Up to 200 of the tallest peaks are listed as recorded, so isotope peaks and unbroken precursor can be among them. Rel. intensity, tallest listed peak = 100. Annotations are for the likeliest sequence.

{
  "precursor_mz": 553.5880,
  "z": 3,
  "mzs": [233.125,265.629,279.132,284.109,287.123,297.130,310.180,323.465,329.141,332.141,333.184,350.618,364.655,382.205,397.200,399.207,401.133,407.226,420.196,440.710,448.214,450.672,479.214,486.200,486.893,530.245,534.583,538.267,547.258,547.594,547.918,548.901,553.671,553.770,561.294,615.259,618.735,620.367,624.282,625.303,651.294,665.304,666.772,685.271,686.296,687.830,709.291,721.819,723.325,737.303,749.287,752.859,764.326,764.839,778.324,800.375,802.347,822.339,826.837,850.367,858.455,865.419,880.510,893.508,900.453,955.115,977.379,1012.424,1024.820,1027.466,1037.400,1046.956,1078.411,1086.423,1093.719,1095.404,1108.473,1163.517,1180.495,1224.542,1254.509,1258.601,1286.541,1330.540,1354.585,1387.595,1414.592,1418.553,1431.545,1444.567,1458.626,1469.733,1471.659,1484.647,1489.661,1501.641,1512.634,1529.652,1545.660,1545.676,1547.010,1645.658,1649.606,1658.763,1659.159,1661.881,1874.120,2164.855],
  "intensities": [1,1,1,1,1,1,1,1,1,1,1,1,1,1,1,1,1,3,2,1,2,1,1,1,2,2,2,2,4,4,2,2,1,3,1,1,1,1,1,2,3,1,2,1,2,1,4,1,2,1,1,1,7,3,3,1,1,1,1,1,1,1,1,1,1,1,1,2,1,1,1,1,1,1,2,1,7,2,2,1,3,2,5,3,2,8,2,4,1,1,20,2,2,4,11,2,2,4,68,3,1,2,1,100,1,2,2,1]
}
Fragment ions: 1545.660 -> y(13); 1458.626 -> y(12); 1387.595 -> y(11); 764.326 -> y(13)-H2O++; 1286.541 -> y(10); 1484.647 -> a(13); 407.226 -> y(3); 547.918 -> precursor-NH3+++; 625.303 -> y(5); 1512.634 -> b(13); 538.267 -> y(4); 310.180 -> y(2); 1086.423 -> y(8)
Peptide call: ISATSIFFESMPYK with a calcium ion in place of two protons (+37.947 Da) (unlocalised) (0.90)
Measured neutral mass: 1657.742 Da

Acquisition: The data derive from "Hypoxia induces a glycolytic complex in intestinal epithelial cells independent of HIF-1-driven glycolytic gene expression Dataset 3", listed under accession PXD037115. organism=Homo sapiens. Experimental condition: strain: Caco-2; material: cells. Protein cleavage by trypsin. Acquired on Q Exactive. Multiply charged fragments may be listed at their singly charged m/z, since the data were charge-deconvoluted.